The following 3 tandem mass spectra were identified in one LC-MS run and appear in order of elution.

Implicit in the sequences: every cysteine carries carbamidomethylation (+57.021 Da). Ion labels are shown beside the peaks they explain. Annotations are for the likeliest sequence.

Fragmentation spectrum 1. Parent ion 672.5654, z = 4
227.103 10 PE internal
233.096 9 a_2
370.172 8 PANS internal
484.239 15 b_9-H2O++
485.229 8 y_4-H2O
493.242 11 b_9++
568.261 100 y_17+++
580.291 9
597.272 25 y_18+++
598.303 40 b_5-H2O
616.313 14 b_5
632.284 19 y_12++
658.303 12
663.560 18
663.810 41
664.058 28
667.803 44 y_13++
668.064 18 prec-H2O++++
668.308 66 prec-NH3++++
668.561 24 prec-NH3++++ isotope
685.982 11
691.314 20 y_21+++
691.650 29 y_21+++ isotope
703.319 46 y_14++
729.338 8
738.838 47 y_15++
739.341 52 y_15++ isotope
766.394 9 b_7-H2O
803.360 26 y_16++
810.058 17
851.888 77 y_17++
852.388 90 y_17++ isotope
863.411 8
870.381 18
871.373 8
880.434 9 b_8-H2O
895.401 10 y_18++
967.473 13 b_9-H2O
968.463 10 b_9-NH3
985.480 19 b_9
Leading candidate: EMNKLPANSPEAAAAQ[Deamidated]GHPDGPCAPR
Probability correct: 90%
Modified residues: deamidation on Q16
Calculated mass: 2686.2228 Da
Observed mass: 2686.232 Da
Order not fixed by the main ion series: E1-L5, P6-N8, A15-R26

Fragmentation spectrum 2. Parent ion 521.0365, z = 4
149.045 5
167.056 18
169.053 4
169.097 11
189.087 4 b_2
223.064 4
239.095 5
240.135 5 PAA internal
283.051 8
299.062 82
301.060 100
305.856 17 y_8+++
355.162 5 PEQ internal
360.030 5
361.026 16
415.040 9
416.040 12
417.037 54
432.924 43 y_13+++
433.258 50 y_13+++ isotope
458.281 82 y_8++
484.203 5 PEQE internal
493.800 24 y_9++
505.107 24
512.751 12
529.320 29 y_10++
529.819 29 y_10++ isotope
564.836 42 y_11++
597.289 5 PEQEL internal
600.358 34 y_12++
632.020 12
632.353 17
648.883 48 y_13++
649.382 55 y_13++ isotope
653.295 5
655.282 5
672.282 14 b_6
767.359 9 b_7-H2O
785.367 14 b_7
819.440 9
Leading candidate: TSPEQELPAAAAPPPPRVPR
Probability correct: 90%
Modified residues: none
Calculated mass: 2080.1065 Da
Observed mass: 2080.117 Da
Order not fixed by the main ion series: T1-S2, P3-E6, P13-R20

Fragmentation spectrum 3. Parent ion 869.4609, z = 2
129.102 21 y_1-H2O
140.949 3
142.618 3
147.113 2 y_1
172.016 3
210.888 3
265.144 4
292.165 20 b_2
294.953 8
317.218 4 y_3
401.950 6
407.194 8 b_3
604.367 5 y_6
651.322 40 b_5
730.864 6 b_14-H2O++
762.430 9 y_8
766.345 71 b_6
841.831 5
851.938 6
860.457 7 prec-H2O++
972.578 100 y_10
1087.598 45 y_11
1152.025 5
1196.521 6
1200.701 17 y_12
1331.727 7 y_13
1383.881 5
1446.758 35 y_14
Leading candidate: YKN[Deamidated]MIDPLGTSSLGLK
Probability correct: 99%
Modified residues: deamidation on N3
Calculated mass: 1736.9019 Da
Observed mass: 1736.907 Da
Order not fixed by the main ion series: Y1-K2, P7-L8, G9-T10, S11-L13, G14-L15

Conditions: The sample under study is from Homo sapiens. Protein cleavage by trypsin. Fragmented using HCD.